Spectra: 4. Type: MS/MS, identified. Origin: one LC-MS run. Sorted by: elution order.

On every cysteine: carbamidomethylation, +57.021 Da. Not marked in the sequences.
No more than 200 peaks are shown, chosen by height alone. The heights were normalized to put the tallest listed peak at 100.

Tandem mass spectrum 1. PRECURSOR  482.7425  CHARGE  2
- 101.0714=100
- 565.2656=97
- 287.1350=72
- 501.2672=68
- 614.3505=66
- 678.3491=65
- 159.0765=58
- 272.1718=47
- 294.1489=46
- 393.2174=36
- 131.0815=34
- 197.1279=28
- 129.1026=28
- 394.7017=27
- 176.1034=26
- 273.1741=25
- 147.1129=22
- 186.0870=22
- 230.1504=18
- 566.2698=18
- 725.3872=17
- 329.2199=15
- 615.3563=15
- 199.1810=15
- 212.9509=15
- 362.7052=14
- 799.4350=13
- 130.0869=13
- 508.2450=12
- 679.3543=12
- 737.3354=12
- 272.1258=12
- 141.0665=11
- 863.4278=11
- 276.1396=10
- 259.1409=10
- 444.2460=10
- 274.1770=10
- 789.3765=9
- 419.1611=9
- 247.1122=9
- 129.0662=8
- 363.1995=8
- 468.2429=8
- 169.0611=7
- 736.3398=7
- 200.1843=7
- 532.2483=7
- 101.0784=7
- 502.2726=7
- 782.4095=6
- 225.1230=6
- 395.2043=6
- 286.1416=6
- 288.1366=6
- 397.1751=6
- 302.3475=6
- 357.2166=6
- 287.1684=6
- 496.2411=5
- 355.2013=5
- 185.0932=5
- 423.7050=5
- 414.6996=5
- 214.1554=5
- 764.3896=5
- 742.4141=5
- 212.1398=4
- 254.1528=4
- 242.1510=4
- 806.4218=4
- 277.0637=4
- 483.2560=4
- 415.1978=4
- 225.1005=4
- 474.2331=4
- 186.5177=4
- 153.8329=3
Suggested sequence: TGQLGDVM(+15.99)K (0.99)
Calculated mass: 963.4695 Da | Species: Saccharomyces cerevisiae
Ions assigned: y1 (147.1129), y2 (294.1489), y3 (393.2174), y4 (508.2450), y5 (565.2656), y6 (678.3491), y8 (863.4278), b2 (159.0765), b3 (287.1350), y1-H2O (129.1026), y1-NH3 (130.0869), y2-CH4SO (230.1504), y2-H2O (276.1396), y3-CH4SO (329.2199), y4-CH4SO (444.2460), y5-CH4SO (501.2672), y6-CH4SO (614.3505), y7-CH4SO (742.4141), y7-NH3 (789.3765), y7-H2O++ (394.7017), y8-CH4SO (799.4350), y8-NH3++ (423.7050), b2-H2O (141.0665), a2 (131.0815), a3 (259.1409), parent-NH3++ (474.2331), internal-GQ (186.0870), internal-QL-CO (214.1554), internal-QL (242.1510), internal-VM(+15.99) (247.1122), internal-GDV (272.1258), internal-LGD (286.1416), internal-GDVM(+15.99) (419.1611), imm Q (101.0714), b3 isotope (288.1366), y7-H2O++ isotope (395.2043), y5-CH4SO isotope (502.2726), y5 isotope (566.2698), y6-CH4SO isotope (615.3563), y6 isotope (679.3543)

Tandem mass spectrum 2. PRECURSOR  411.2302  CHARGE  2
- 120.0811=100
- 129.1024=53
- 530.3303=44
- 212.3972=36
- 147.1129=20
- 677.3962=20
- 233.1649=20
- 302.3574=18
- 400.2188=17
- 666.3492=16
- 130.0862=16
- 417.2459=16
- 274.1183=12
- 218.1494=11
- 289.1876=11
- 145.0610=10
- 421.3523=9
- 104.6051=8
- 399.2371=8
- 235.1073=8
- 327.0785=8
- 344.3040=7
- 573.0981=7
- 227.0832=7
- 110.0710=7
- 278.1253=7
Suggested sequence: GSFIQAAK (0.99)
Calculated mass: 820.4443 Da | Species: Saccharomyces cerevisiae
Ions assigned: y1 (147.1129), y2 (218.1494), y3 (289.1876), y4 (417.2459), y5 (530.3303), y6 (677.3962), b2 (145.0610), y1-H2O (129.1024), y1-NH3 (130.0862), y4-H2O (399.2371), y4-NH3 (400.2188), b3-H2O (274.1183), internal-SF (235.1073), imm F (120.0811)

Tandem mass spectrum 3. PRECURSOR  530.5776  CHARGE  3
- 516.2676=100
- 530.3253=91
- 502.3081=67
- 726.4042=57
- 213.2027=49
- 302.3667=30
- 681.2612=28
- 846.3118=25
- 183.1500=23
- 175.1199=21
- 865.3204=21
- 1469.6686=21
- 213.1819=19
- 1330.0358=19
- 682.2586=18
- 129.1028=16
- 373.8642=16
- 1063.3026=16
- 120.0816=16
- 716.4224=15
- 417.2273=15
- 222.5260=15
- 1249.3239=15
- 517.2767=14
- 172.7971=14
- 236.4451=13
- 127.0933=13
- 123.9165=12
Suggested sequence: EFSHESM(+15.99)PIGFHR (0.90)
Calculated mass: 1588.7093 Da | Species: Saccharomyces cerevisiae
Ions assigned: y1 (175.1199), y4 (516.2676), y6 (726.4042), b7-H2O (846.3118), imm F (120.0816)

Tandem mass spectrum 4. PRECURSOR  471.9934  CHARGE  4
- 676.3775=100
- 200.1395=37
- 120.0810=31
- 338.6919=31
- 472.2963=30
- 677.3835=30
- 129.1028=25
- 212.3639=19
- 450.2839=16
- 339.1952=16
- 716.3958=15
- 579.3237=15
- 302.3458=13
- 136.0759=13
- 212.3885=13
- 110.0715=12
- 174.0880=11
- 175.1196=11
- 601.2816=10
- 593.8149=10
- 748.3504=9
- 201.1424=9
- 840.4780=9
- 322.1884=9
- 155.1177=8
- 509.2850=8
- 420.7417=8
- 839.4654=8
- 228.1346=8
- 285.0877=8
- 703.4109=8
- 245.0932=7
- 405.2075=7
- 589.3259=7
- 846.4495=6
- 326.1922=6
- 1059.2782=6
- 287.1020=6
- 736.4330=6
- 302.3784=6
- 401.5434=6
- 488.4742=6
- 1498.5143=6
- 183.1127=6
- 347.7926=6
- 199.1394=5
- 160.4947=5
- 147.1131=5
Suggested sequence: NSFFKEDEVIPEKFR (0.90)
Calculated mass: 1883.9418 Da | Species: Saccharomyces cerevisiae
Ions assigned: y1 (175.1196), y2 (322.1884), y3 (450.2839), y4 (579.3237), y5 (676.3775), y5++ (338.6919), y8++ (509.2850), a2 (174.0880), imm F (120.0810), y5++ isotope (339.1952), y5 isotope (677.3835)

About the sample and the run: The biological source of the sample is Saccharomyces cerevisiae. Cleavage enzyme: trypsin. Instrument used: Orbitrap Exploris 480.